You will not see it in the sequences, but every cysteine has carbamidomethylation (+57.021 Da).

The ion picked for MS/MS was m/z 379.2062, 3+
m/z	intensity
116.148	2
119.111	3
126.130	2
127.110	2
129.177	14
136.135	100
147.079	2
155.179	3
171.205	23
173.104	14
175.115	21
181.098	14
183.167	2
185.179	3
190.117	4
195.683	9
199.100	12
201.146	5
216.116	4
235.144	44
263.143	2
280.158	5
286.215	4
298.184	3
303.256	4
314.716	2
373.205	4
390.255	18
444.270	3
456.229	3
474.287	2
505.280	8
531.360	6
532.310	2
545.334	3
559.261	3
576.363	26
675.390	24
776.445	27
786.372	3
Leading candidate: YVPTVADSKR (0.99)
Molecular formula: C50H82N14O16
Mass error: -5.8 ppm
Intensity explained: 31%
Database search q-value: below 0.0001
From protein: inositol-3-phosphate synthase (AB1Y20_023734, A0AB34JEP3)
Protein's organism: Prymnesium parvum
Neutral mass: 1134.597 Da
Order not shown by the fragments: Y1-V2, V5-A6, S8-R10
Marked peaks: a2 (235.14), b2 (263.14), y5-NH3^2+ (280.16), int VPT (298.18), precursor-H2O^3+ (373.21), y3 (390.26), y4 (505.28), y6 (675.39), y7 (776.45)

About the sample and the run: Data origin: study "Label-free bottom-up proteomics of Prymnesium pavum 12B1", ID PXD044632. Sample source (organism): Prymnesium parvum. Experimental condition: strain: 12B1; material: lyophilized cell pellet; extract: tryptic peptides (urea/SDS lysate). Cleavage enzyme: trypsin. Instrument = Orbitrap Fusion; fragmentation = HCD.